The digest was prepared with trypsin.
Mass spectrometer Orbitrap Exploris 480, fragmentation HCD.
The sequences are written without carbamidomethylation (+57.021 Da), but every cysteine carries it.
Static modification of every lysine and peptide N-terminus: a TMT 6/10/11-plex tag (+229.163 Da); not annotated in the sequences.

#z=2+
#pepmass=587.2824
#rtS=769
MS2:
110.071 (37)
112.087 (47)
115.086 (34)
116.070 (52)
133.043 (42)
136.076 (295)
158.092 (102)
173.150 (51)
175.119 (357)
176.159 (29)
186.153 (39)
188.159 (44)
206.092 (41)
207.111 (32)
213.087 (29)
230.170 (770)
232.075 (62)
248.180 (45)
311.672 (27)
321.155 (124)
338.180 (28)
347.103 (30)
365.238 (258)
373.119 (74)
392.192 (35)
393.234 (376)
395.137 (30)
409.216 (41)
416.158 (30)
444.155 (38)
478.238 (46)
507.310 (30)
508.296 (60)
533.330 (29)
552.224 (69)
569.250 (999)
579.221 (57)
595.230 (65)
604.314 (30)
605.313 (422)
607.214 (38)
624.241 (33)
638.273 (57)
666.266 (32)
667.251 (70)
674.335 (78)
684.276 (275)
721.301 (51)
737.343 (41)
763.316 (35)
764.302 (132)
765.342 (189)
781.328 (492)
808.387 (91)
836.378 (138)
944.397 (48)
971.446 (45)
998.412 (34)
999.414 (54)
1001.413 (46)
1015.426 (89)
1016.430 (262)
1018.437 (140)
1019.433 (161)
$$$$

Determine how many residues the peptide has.
7 amino acid residues.

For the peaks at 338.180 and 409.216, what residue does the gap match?
Taking the difference yields 71.036, in agreement with alanine (A), residue mass 71.037.

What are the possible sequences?
YPN(+0.98)CAYR, 99%

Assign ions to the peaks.
  112.09 imm R-NH3
  133.04 imm C(cam)
  136.08 imm Y
  158.09 y1-NH3
  175.12 y1
  213.09 int. PN(+0.98)
  230.17 whole tag
  232.08 int. CA
  321.16 y2-NH3
  338.18 y2
  347.10 int. N(+0.98)CA
  365.24 a1
  373.12 int. PN(+0.98)C
  392.19 y3-NH3
  393.23 b1
  395.14 int. CAY
  409.22 y3
  444.16 int. PN(+0.98)CA
  552.22 y4-NH3
  569.25 y4
  605.31 b3
  607.21 int. PN(+0.98)CAY
  667.25 y5-NH3
  684.28 y5
  737.34 a4
  764.30 y6-NH3
  765.34 b4
  781.33 y6
  808.39 a5
  836.38 b5

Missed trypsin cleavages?
Zero.

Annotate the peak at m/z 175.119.
The ion y1 accounts for m/z 175.119: the last residue (R), charge 1+.

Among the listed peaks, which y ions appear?
y1, y2, y3, y4, y5 and y6.

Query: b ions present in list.
b1, b3, b4 and b5.